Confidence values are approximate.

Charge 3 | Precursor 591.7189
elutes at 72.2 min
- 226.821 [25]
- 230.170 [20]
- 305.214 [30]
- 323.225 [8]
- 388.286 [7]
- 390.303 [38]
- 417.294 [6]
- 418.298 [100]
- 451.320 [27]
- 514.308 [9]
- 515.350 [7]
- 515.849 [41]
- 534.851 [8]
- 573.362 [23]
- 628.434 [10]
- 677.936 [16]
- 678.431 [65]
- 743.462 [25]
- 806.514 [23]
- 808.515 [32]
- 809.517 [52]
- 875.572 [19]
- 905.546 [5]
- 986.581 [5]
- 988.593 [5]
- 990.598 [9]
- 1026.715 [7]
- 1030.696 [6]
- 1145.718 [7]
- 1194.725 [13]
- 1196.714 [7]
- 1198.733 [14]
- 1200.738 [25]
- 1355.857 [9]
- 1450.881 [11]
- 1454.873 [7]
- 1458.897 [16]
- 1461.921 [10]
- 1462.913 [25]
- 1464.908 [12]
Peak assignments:
- y1 +K(tmtpro), 451.320
- y3 +FK(tmtpro), 1030.696
- y3²⁺, 515.849
- y4 +N(deam), 1145.718
- y4²⁺, 573.362
- y6 +PL, 1355.857
- y6²⁺, 678.431
- b1 +(tmtpro)-L, 418.298
- b2 +P, 515.350
- b3 +L, 628.434
- b4 +N(deam), 743.462
- a1, 390.303
- int PLN(deam)FK(tmtpro), 905.546
- intact tag, 305.214
First choice: (tmtpro)-LPLN(deam)FK(tmtpro)K(tmtpro)
Certainty: 0.98
Other contenders: none found
PTMs: a TMTpro tag on the N-terminus, deamidation on N4, a TMTpro tag on K6 and a TMTpro tag on K7
Error: -1.9 ppm
Cleavages seen: 5 of 6
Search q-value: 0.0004
Observed mass: 1772.135 Da
Stretches of unproven order: F5-K6

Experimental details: The proteins were cleaved with trypsin. Spectra from Orbitrap Fusion Lumos.